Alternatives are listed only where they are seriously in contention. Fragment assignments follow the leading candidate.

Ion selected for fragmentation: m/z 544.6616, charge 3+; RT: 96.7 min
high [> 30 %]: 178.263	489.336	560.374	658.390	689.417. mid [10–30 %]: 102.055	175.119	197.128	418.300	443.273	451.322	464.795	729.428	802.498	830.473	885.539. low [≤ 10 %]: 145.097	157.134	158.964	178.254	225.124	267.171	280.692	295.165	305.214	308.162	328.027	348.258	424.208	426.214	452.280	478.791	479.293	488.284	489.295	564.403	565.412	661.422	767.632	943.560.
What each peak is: {"y1 +R": 175.12, "y4 +ALE": 488.28, "y6 +LG": 658.39, "y7 +A": 729.43, "y8 +T": 830.47, "y9 +L": 943.56, "b1 +[TMTpro]-L": 418.30, "b2 +A": 489.34, "b3 +A": 560.37, "b4 +E": 689.42, "b5 +L": 802.50, "b6-H2O": 885.54, "a4": 661.42, "imm(E)": 102.06, "tag ion": 305.21}
Call: [TMTpro]-LAAELTALGALER, 99%
Modified residues: a TMTpro tag on the N-terminus; Formula: C66[13C]7H127N17[15N]2O22; Bond coverage: 9 of 12; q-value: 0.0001

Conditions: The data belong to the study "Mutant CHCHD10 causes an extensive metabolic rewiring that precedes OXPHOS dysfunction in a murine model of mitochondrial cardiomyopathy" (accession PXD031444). The analysed material came from Mus musculus. Protein cleavage by trypsin. Tandem mass spectra were obtained on Orbitrap Fusion Lumos by means of HCD fragmentation.